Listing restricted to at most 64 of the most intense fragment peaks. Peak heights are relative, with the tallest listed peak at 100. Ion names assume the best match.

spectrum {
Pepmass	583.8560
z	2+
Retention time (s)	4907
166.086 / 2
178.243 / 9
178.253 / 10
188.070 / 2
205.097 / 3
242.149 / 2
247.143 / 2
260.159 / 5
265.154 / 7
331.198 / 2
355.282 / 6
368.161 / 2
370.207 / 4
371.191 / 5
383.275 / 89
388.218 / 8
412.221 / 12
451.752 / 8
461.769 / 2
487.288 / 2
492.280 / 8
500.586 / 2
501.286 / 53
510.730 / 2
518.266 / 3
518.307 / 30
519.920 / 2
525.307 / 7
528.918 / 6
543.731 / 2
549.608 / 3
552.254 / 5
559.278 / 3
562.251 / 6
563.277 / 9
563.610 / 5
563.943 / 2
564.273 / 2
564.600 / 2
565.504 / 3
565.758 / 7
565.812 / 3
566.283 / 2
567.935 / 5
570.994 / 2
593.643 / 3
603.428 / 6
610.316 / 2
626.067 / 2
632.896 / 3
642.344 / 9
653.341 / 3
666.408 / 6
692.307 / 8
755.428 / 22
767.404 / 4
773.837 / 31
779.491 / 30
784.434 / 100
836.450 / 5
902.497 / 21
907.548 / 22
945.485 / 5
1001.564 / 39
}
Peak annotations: 242.149 [y2-H2O], 260.159 [y2], 355.282 [a3], 370.207 [y3-H2O], 371.191 [y3-NH3], 383.275 [b3], 388.218 [y3], 518.307 [b8++], 653.341 [int PWIQQ], 666.408 [b5], 767.404 [y6-NH3], 779.491 [b6], 784.434 [y6], 907.548 [b7]
Candidate: RIIPWIQQL
Assignment confidence: 0.99
Next best: nothing close
Monoisotopic mass: 1165.6972 Da; Mass error: +0.2 ppm; Bonds covered: 5 of 8; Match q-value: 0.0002; Source protein: Mediator of RNA polymerase II transcription subunit 14 (MED14, O60244); Taxon: Homo sapiens; Order taken from the database: R1-I3, P4-W5
Further peaks fit a co-eluting peptide: KTTPDVIFVF (2+, m/z 583.83): 166.086 [y1], 265.154 [y2], 331.198 [b3], 412.221 [y3], 525.307 [y4], 642.344 [b6], 755.428 [b7], 836.450 [y7], 902.497 [b8], 1001.564 [b9]

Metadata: Taxon: Homo sapiens. The sample: material: CD34-enriched hematopoietic progenitor cells from mobilized blood; clinical group: benign (no hematological malignancy); extract: HLA class I peptides (W6/32 immunoaffinity); method: nano-LC-MS/MS, Orbitrap Fusion Lumos, CID, positive. Digestion enzyme: none used. Peptide fragmentation: CID.